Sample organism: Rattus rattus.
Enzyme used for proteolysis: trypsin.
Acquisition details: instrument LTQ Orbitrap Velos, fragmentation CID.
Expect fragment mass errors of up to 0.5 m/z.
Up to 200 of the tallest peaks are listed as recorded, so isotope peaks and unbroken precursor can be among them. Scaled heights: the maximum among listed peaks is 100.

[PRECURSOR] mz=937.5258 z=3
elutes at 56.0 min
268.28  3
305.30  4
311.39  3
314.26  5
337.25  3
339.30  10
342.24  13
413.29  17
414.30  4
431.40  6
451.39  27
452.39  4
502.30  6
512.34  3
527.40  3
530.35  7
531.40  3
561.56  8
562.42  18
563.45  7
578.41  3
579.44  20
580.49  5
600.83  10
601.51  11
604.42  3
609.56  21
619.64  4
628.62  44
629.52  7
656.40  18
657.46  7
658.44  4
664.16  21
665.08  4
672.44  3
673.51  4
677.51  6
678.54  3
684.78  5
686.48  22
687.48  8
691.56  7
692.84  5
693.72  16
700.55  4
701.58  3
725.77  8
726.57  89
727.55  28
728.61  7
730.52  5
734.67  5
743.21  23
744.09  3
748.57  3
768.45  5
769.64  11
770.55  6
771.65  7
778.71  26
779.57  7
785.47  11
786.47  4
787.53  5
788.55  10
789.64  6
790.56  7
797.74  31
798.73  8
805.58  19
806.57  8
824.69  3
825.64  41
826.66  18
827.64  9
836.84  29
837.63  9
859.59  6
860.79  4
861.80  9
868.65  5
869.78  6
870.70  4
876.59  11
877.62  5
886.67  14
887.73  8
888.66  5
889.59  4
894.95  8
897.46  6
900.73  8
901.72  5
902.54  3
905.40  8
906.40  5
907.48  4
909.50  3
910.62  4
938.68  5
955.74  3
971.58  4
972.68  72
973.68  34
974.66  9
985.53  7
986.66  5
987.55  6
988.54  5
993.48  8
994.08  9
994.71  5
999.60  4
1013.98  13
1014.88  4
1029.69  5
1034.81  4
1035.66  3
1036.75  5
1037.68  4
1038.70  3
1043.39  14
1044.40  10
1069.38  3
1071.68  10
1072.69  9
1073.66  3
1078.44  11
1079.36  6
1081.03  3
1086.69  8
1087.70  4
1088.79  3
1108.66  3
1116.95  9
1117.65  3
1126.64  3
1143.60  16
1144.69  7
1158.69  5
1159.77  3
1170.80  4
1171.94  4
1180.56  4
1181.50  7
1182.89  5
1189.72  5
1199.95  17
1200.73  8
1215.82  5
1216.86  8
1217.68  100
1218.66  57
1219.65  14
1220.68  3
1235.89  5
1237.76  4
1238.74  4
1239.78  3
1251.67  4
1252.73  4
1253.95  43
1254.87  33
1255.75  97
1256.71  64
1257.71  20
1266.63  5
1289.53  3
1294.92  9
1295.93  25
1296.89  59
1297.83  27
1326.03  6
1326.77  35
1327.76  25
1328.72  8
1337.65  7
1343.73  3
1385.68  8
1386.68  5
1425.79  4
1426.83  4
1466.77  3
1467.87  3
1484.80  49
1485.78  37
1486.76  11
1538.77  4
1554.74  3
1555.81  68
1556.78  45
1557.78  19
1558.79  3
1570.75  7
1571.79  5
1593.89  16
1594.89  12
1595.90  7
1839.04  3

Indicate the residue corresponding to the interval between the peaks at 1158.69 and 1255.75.
Measured gap 97.06 versus residue mass 97.05: a match to proline (P).

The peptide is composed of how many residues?
A total of 20 residues.

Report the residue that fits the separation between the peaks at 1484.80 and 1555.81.
The residue matching the gap of 71.01 is alanine (A), residue mass 71.04.

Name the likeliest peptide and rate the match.
(+42.01)-ADLANEEK(+304.21)PAVAPSVFVFQK(+304.21) (0.99)

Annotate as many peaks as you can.
y1 at 451.39, y2 at 579.44, y3 at 726.57, y4 at 825.64, y5 at 972.68, y6 at 1071.68, y7 at 1158.69, y8 at 1255.75, y8 2+ at 628.62, y9 at 1326.77, y9 2+ at 664.16, y10 at 1425.79, y12 at 1593.89, y12 2+ at 797.74, y13 2+ at 1013.98, y14 2+ at 1078.44, y16 2+ at 1199.95, b3 at 342.24, b4 at 413.29, b6 at 656.40, b7 at 785.47, b8 at 1217.68, b8 2+ at 609.56, b10 at 1385.68, b10 2+ at 693.72, b11 at 1484.80, b11 2+ at 743.21, b12 at 1555.81, b12 2+ at 778.71, b15 at 1839.04, b16 2+ at 993.48, b17 2+ at 1043.39, b18 2+ at 1116.95, y2-NH3 at 562.42, y8-H2O at 1237.76, y12-H2O 2+ at 788.55, b12-H2O 2+ at 769.64, a3 at 314.26, b4 13C at 414.30, y1 13C at 452.39, y2-NH3 13C at 563.45, y2 13C at 580.49, b6 13C at 657.46, y3 13C at 727.55, b7 13C at 786.47, y4 13C at 826.66, y5 13C at 973.68, y6 13C at 1072.69, y7 13C at 1159.77, b8 13C at 1218.66, y8 13C at 1256.71, y9 13C at 1327.76, b10 13C at 1386.68, y10 13C at 1426.83, b11 13C at 1485.78, b12 13C at 1556.78, y12 13C at 1594.89

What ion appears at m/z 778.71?
m/z 778.71 is due to b12 2+, that is, the first 12 residues (ADLANEEKPAVA), charge 2+.

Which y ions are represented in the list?
y1, y2, y3, y4, y5, y6, y7, y8, y9, y10, y12, y13, y14 and y16.

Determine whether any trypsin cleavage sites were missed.
Missed sites: 0.